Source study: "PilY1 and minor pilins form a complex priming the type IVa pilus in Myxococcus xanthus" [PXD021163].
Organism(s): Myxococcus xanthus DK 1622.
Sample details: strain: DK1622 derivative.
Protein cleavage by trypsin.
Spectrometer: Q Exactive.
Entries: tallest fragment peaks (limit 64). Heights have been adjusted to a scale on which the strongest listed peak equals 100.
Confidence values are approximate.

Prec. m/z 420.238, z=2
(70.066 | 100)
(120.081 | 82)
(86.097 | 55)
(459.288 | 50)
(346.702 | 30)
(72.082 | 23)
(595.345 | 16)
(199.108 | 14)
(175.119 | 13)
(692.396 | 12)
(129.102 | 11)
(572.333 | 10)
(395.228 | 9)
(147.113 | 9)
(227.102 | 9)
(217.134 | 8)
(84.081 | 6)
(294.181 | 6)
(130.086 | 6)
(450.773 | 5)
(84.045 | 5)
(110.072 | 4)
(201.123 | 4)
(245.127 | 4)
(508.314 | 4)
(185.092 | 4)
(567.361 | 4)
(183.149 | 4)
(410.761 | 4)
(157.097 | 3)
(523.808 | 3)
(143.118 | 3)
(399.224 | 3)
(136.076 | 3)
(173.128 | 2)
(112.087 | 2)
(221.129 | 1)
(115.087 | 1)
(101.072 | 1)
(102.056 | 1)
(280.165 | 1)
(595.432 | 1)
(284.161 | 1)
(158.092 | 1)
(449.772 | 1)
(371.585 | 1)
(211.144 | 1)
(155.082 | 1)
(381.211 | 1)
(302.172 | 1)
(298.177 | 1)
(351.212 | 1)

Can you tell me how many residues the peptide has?
Number of residues: 7.

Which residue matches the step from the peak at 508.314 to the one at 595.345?
Gap 87.031: serine (S), residue mass 87.032.

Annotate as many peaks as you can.
y1 147.113
y2 294.181
y3 395.228
y4 508.314
y5 595.345
y5^2+ 298.177
y6 692.396
y6^2+ 346.702
b2 245.127
y1-18 129.102
y1-17 130.086
a2 217.134
internal PS-28 157.097
internal SI-28 173.128
internal PS 185.092
internal SI 201.123
internal SIT-18 284.161
internal SIT 302.172
internal PSIT 399.224
immonium P 70.066
immonium K-17 84.081
immonium L/I 86.097
immonium F 120.081

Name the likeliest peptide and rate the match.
{"FPSITFK": "99%"}

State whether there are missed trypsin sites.
None.

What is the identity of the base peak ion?
The identity of the m/z 70.066 peak is immonium P: the immonium ion of proline.